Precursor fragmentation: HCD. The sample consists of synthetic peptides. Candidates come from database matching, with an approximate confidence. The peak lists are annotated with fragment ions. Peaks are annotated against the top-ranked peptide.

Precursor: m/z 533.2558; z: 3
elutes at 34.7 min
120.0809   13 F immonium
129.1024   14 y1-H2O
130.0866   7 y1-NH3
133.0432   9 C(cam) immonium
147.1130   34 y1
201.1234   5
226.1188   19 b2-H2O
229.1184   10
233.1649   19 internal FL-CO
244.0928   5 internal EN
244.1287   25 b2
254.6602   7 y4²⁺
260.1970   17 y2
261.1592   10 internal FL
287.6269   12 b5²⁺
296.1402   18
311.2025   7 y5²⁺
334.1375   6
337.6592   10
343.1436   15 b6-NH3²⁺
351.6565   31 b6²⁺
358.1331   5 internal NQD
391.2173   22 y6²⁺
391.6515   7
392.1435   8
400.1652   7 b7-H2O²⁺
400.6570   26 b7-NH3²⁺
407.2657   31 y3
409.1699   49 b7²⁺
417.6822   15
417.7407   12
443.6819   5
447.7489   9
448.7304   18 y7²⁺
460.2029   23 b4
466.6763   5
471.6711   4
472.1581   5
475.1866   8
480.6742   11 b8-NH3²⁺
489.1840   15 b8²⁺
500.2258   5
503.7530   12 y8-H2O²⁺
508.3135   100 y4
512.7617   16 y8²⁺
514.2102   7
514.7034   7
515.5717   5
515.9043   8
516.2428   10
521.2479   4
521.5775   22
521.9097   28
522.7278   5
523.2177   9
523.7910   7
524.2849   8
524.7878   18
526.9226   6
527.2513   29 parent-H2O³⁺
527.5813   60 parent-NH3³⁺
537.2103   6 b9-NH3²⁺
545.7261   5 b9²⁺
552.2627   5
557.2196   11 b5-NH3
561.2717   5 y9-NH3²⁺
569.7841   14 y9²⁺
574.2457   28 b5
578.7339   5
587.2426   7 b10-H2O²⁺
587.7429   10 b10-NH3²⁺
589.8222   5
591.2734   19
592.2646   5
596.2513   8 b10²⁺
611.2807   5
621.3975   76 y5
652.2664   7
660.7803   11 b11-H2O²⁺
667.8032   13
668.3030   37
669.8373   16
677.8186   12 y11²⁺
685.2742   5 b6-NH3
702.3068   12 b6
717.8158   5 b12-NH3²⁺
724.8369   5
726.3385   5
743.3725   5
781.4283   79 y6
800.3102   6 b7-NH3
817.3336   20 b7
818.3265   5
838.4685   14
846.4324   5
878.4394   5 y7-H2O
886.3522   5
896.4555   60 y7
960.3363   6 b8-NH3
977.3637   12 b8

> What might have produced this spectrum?
DKSENQDC[Carbamidomethyl]LTFLK [0.99]